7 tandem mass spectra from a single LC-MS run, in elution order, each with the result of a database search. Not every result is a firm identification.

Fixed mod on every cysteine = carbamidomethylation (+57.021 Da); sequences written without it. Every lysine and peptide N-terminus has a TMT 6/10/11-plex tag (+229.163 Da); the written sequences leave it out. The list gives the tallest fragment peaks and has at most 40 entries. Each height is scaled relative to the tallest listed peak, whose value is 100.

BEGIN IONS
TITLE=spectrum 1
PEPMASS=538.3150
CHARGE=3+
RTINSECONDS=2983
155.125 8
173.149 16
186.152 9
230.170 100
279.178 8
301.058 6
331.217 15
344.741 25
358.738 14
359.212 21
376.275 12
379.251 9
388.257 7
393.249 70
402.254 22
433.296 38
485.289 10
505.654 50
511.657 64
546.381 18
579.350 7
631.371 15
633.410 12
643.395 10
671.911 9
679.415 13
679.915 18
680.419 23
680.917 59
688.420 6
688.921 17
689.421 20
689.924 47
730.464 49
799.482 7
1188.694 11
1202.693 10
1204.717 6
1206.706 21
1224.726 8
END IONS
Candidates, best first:
#1 EKS(+79.97)PSLGK | 99%
Theoretical neutral mass: 1611.9206 Da
Explained intensity: 47%
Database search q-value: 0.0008
Residues whose order the peaks leave open: none
Assigned peaks: whole tag at 230.170 | a1 at 331.217 | b2^2 at 358.738 | b1 at 359.212 | y1 at 376.275 | b3-H3PO4^2 at 393.249 | y2 at 433.296 | b5-H3PO4^2 at 485.289 | precursor-H3PO4^3 at 505.654 | y3 at 546.381 | y4 at 633.410 | y5 at 730.464 | y6-H3PO4 at 799.482

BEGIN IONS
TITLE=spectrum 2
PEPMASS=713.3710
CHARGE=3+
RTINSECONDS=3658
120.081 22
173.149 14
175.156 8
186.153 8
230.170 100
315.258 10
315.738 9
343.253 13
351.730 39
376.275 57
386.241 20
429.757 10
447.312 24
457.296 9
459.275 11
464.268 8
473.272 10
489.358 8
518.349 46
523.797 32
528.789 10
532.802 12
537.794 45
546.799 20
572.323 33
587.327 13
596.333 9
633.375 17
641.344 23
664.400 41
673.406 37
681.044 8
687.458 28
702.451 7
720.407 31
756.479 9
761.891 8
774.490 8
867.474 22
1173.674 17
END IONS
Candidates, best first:
#1 KDS(+79.97)SSEVFSDAAK | 90%
#2 KDSS(+79.97)SEVFSDAAK | 5%
The doubt is over which residue is modified.
Theoretical neutral mass: 2137.0913 Da
Explained intensity: 55%
Residues whose order the peaks leave open: K1-D2, S3-V7
Assigned peaks, assuming the first: Imm-F at 120.081 | whole tag at 230.170 | b2^2 at 351.730 | y1 at 376.275 | b3-H3PO4^2 at 386.241 | b4-H3PO4^2 at 429.757 | y2 at 447.312 | b5-H3PO4^2 at 473.272 | y3 at 518.349 | b6-H3PO4^2 at 537.794 | b7-H3PO4^2 at 587.327 | y4 at 633.375 | b2 at 702.451 | y5 at 720.407 | b10-H3PO4^2 at 761.891 | y6 at 867.474

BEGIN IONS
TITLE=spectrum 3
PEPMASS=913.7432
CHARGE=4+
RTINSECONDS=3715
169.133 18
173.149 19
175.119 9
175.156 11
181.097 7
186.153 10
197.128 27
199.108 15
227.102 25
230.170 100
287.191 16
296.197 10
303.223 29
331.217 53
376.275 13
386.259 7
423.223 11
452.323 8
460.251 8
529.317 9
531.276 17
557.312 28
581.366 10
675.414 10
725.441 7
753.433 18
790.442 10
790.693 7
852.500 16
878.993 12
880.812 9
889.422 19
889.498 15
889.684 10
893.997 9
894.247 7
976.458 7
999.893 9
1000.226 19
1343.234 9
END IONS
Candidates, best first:
#1 TPEPVVPTAPELRPSTSTDRPVT(+79.97)PKPTSR | 70%
Assigned peaks: y1 at 175.119 | whole tag at 230.170 | int. PVV at 296.197 | a1 at 303.223 | b1 at 331.217 | int. PEPV at 423.223 | y4 at 460.251 | a3 at 529.317 | b3 at 557.312 | y10-H3PO4^2 at 675.414 | a5 at 725.441 | b5 at 753.433 | b6 at 852.500

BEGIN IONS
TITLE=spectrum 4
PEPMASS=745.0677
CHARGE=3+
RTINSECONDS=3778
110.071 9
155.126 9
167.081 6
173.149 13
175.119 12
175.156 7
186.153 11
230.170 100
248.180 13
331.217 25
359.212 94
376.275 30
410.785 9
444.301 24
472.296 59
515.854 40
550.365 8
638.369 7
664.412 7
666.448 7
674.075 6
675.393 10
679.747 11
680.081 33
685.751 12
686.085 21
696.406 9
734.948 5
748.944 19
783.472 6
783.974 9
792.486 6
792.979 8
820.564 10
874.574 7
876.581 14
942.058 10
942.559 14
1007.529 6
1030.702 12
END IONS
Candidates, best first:
#1 EIPS(+79.97)ATQS(+79.97)PISKK | 65%
#2 EIPSAT(+79.97)QS(+79.97)PISKK | 30%
The doubt is over which residue is modified.
Assigned peaks, assuming the first: whole tag at 230.170 | a1 at 331.217 | b1 at 359.212 | y1 at 376.275 | y3^2 at 410.785 | a2 at 444.301 | b2 at 472.296 | y5^2 at 515.854 | y6-H3PO4^2 at 550.365 | b4-H3PO4 at 638.369 | y3 at 820.564 | y5 at 1030.702

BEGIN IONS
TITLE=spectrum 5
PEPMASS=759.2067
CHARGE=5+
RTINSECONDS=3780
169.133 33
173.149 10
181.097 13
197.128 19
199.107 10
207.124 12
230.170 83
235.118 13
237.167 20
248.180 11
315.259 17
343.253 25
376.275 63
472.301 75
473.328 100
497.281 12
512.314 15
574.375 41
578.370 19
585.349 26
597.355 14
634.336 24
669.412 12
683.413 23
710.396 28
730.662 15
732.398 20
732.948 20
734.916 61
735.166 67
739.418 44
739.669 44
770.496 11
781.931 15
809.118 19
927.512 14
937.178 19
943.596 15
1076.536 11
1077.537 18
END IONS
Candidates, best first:
#1 SSVKT(+79.97)PEPVVPTAPEPHPTTSTDQPVTPK | 75%
#2 SS(+79.97)VKTPEPVVPTAPEPHPTTSTDQPVTPK | 10%
#3 S(+79.97)SVKTPEPVVPTAPEPHPTTSTDQPVTPK | 5%
The doubt is over which residue is modified.
Assigned peaks, assuming the first: int. PV-CO at 169.133 | int. PT-H2O at 181.097 | int. PV at 197.128 | int. PT at 199.107 | int. PH-CO at 207.124 | whole tag at 230.170 | int. PH at 235.118 | y2^2 at 237.167 | y1 at 376.275 | b5-H3PO4^2 at 472.301 | y2 at 473.328 | y3 at 574.375 | b7-H3PO4^2 at 585.349 | b7^2 at 634.336 | b9-H3PO4^2 at 683.413 | b9^2 at 732.398 | b10-H3PO4^2 at 732.948 | y5 at 770.496 | b10^2 at 781.931 | b5-H3PO4 at 943.596

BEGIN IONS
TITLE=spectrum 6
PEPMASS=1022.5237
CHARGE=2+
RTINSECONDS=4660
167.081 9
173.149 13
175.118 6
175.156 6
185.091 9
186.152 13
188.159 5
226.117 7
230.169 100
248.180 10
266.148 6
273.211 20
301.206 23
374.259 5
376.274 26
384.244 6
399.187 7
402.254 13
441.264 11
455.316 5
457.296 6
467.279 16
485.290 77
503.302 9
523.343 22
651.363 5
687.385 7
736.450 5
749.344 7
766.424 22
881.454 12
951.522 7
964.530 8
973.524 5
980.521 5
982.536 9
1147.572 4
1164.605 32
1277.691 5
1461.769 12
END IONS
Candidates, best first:
#1 ATT(+79.97)PSLPSVDNEFK | 90%
#2 ATTPS(+79.97)LPSVDNEFK | 10%
The doubt is over which residue is modified.
Theoretical neutral mass: 2043.0331 Da
Explained intensity: 73%
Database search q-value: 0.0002
Residues whose order the peaks leave open: P4-S5, P7-S8, N11-E12
Assigned peaks, assuming the first: int. PS-H2O at 167.081 | int. PS at 185.091 | whole tag at 230.169 | a1 at 273.211 | b1 at 301.206 | a2 at 374.259 | y1 at 376.274 | b2-H2O at 384.244 | int. PSVD at 399.187 | b2 at 402.254 | b3-H3PO4 at 485.290 | y2 at 523.343 | b5-H2O at 749.344 | y4 at 766.424 | y5 at 881.454 | precursor-H3PO4^2 at 973.524 | y6 at 980.521 | y8-NH3 at 1147.572 | y8 at 1164.605 | y9 at 1277.691 | y11 at 1461.769

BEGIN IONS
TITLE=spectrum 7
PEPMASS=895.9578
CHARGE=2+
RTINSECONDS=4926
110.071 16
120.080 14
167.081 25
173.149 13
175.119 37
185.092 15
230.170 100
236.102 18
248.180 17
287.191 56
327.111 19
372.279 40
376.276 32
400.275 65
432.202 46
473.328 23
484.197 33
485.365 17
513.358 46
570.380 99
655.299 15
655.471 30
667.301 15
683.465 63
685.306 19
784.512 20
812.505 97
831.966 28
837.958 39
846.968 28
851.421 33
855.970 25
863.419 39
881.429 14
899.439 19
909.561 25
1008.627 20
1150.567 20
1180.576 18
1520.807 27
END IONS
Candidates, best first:
#1 GLLGLEPVPSS(+79.97)PCR | 85%
#2 GLLGLEPVPS(+79.97)SPCR | 15%
The doubt is over which residue is modified.
Theoretical neutral mass: 1789.9001 Da
Explained intensity: 67%
Residues whose order the peaks leave open: P9-S11, P12-C13
Assigned peaks, assuming the first: int. PS-H2O at 167.081 | y1 at 175.119 | int. PS at 185.092 | whole tag at 230.170 | b1 at 287.191 | a2 at 372.279 | b2 at 400.275 | y3 at 432.202 | a3 at 485.365 | b3 at 513.358 | b4 at 570.380 | a5 at 655.471 | b5 at 683.465 | y6-H3PO4 at 685.306 | a6 at 784.512 | b6 at 812.505 | precursor-H3PO4^2 at 846.968 | y8-H3PO4 at 881.429 | b7 at 909.561 | b8 at 1008.627 | y11-H3PO4 at 1180.576

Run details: Biological source: Homo sapiens. Sample details: strain: HuCCT1; material: biliary tract cancer cells; extract: IMAC phosphopeptide enrichment. Digest: trypsin. Analysis was carried out on Q Exactive.